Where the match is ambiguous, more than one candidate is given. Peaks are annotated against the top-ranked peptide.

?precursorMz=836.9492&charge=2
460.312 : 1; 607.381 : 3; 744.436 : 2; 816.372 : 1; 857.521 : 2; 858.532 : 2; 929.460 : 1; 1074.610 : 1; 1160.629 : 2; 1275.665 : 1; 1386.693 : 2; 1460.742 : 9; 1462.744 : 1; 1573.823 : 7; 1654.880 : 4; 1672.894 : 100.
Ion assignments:
ion	m/z
y3	460.312
y4	607.381
y5	744.436
b8	816.372
y6	857.521
b9	929.460
y9	1160.629
y10	1275.665
y11-NH3	1386.693
y12	1460.742
y13	1573.823
p	1672.894
ID: VIGQDSSEIHFK[+86.0368]VK (probable)
Molecular formula: C75H121N19O24
Monoisotopic mass: 1671.8832 Da
Error: +0.4 ppm
Taxon: Mus musculus
Measured neutral mass: 1671.884 Da

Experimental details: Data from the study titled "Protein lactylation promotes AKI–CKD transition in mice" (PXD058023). The origin of the sample is Mus musculus. The sample: material: kidney. Digest: trypsin. Run on timsTOF Pro. Note that fragments of known charge are reported as if singly charged.